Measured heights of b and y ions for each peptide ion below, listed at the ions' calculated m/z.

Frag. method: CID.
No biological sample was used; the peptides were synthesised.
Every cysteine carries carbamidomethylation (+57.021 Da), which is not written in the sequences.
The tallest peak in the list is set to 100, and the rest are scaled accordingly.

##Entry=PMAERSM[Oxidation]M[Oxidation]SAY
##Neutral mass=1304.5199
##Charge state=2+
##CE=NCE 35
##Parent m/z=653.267
mass/charge | relative abundance | ion
229.101 | 6 | b2
253.118 | 2 | y2
300.138 | 4 | b3
340.150 | 2 | y3
410.178 | 3 | b7++
429.180 | 7 | b4
439.181 | 2 | y7++
483.696 | 20 | b8++
487.186 | 3 | y4
527.212 | 29 | b9++
539.221 | 1 | y9++
562.730 | 100 | b10++
585.281 | 11 | b5
604.741 | 1 | y10++
634.221 | 2 | y5
672.313 | 3 | b6
721.253 | 2 | y6
819.349 | 9 | b7
877.354 | 5 | y7
966.384 | 8 | b8
1006.397 | 4 | y8
1053.416 | 2 | b9
1077.434 | 20 | y9
1124.453 | 4 | b10
1208.474 | 3 | y10

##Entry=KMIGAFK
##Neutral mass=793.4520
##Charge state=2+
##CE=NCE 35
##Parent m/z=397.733
mass/charge | relative abundance | ion
147.113 | 7 | y1
211.624 | 3 | y4++
215.628 | 11 | b4++
260.143 | 3 | b2
268.166 | 1 | y5++
294.181 | 8 | y2
365.218 | 5 | y3
373.227 | 4 | b3
422.240 | 16 | y4
501.285 | 5 | b5
535.324 | 57 | y5
648.354 | 13 | b6
666.364 | 100 | y6

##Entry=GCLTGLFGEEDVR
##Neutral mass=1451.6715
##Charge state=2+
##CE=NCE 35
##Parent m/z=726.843
mass/charge | relative abundance | ion
218.059 | 3 | b2
274.187 | 19 | y2
331.143 | 7 | b3
389.214 | 6 | y3
432.191 | 12 | b4
489.213 | 4 | b5
511.251 | 4 | y9++
518.257 | 13 | y4
561.775 | 2 | y10++
602.297 | 28 | b6
618.317 | 13 | y11++
647.299 | 13 | y5
698.332 | 2 | y12++
704.321 | 100 | y6
749.365 | 29 | b7
806.387 | 5 | b8
851.389 | 98 | y7
935.429 | 8 | b9
964.473 | 17 | y8
1021.495 | 50 | y9
1064.472 | 5 | b10
1122.543 | 40 | y10
1179.499 | 15 | b11
1235.627 | 9 | y11
1278.567 | 7 | b12

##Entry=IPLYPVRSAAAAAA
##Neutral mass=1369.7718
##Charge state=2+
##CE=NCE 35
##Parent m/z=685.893
mass/charge | relative abundance | ion
211.144 | 5 | b2
232.129 | 1 | y3
303.166 | 2 | y4
324.228 | 6 | b3
374.203 | 25 | y5
442.751 | 3 | y10++
445.241 | 3 | y6
487.292 | 21 | b4
499.295 | 3 | b9++
524.283 | 4 | y11++
532.273 | 2 | y7
534.814 | 5 | b10++
570.332 | 34 | b11++
580.825 | 2 | y12++
584.344 | 84 | b5
605.851 | 47 | b12++
629.351 | 37 | y13++
641.369 | 43 | b13++
787.442 | 2 | y9
839.514 | 3 | b7
884.495 | 100 | y10
926.546 | 3 | b8
997.583 | 6 | b9
1047.558 | 21 | y11
1068.620 | 11 | b10
1139.657 | 11 | b11
1160.642 | 12 | y12
1210.694 | 9 | b12
1257.695 | 2 | y13